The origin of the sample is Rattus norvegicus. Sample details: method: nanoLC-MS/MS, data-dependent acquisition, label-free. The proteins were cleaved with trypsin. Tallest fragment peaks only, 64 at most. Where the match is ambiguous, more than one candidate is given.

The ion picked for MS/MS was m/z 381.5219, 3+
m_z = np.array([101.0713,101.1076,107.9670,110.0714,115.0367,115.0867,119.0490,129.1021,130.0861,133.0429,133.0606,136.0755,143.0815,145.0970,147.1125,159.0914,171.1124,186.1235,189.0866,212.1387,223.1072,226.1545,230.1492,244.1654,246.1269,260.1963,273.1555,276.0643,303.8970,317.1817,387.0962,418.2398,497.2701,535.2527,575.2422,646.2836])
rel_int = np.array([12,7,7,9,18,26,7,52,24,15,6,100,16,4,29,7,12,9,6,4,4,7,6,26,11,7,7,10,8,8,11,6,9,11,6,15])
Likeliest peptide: KTSYQDC(+57.02)IK
Match probability: 99%
PTMs: carbamidomethylation on C7
Calculated monoisotopic mass: 1141.5438 Da
Intensity explained: 60%
Observed mass: 1141.544 Da
Residues the ladder does not order: K1-T2, Y4-Q5, D6-C7
Peak labels: {"imm Q": 101.07, "a1+": 101.11, "y1-H2O+": 129.10, "y1-NH3+": 130.09, "imm C(cam)": 133.04, "imm Y": 136.08, "y1+": 147.11, "b3++": 159.09, "internal TS": 189.09, "b2-H2O+": 212.14, "b2+": 230.15, "y2+": 260.20, "internal DC(+57.02)": 276.06, "b3+": 317.18, "y4+": 535.25, "y5-NH3+": 646.28}